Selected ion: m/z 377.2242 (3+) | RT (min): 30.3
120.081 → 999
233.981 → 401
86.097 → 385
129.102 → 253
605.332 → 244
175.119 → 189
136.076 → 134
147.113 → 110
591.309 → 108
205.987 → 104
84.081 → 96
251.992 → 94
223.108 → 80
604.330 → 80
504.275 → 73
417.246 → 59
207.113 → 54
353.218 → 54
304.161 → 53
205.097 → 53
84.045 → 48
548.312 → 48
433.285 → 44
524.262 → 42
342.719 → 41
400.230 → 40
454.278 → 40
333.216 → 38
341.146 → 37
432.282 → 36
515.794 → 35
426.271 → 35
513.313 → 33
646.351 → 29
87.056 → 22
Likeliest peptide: TKPVLSSLER
How sure: very strong
Mods: none; Formula: C49H88N14O16; Calculated monoisotopic mass: 1128.6503 Da; Share of listed intensity explained: 25%; Backbone bonds with an ion: 6 of 9; Source protein: Mediator of RNA polymerase II transcription subunit 12 (Med12, A2AGH6); Residues: 1414-1423; Protein's organism: Mus musculus; Precursor neutral mass: 1128.651 Da; Order taken from the database: T1-V4
Peak labels: {"84.045": "imm(E-H2O)", "84.081": "imm(K-NH3)", "86.097": "imm(L/I)", "175.119": "y1", "304.161": "y2", "417.246": "y3", "426.271": "b4", "504.275": "y4", "591.309": "y5"}

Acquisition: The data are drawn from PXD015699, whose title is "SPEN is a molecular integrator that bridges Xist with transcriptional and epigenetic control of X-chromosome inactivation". Derived from Mus musculus. Sample conditions: material: nuclear extract; extract: GFP-trap immunoprecipitate. Cleavage enzyme: trypsin. MS/MS on Q Exactive HF-X, fragmentation by HCD.